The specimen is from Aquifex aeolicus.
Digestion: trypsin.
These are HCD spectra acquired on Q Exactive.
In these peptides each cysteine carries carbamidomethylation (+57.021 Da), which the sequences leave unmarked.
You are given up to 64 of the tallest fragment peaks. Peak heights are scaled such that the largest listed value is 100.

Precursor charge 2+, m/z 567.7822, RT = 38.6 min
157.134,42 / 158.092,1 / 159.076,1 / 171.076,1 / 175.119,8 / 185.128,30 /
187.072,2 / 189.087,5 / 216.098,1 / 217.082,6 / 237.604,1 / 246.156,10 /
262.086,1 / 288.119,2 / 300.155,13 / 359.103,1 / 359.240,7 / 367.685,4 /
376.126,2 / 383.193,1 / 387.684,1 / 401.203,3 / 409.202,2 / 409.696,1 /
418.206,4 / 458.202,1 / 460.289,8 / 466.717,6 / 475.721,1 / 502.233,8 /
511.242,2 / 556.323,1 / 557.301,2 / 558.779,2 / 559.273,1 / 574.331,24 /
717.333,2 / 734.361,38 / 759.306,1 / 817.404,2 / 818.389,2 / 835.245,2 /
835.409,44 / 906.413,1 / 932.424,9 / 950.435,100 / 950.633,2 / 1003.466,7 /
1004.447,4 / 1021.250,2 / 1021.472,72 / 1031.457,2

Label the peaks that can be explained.
175.12 = y1 +R, 246.16 = y2 +A, 359.24 = y3 +L, 460.29 = y4 +T, 574.33 = y5 +N, 734.36 = y6 +C, 367.69 = y6(2+), 835.41 = y7 +T, 418.21 = y7(2+), 950.44 = y8 +D, 475.72 = y8(2+), 1021.47 = y9 +A, 511.24 = y9(2+), 185.13 = b2 +IA, 300.16 = b3 +D, 401.20 = b4 +T, 158.09 = y1-NH3, 556.32 = y5-H2O, 557.30 = y5-NH3, 717.33 = y6-NH3, 817.40 = y7-H2O, 818.39 = y7-NH3, 409.20 = y7-H2O(2+), 409.70 = y7-NH3(2+), 932.42 = y8-H2O, 466.72 = y8-H2O(2+), 1003.47 = y9-H2O, 1004.45 = y9-NH3, 502.23 = y9-H2O(2+), 383.19 = b4-H2O, 157.13 = a2, 558.78 = parent-H2O(2+), 559.27 = parent-NH3(2+), 159.08 = int. AD-CO, 187.07 = int. AD, 189.09 = int. DT-CO, 216.10 = int. NT, 217.08 = int. DT, 262.09 = int. TC, 288.12 = int. ADT, 376.13 = int. TCN

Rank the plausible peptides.
IADTCNTLAR
How sure: high, 99%
Runners-up: none in contention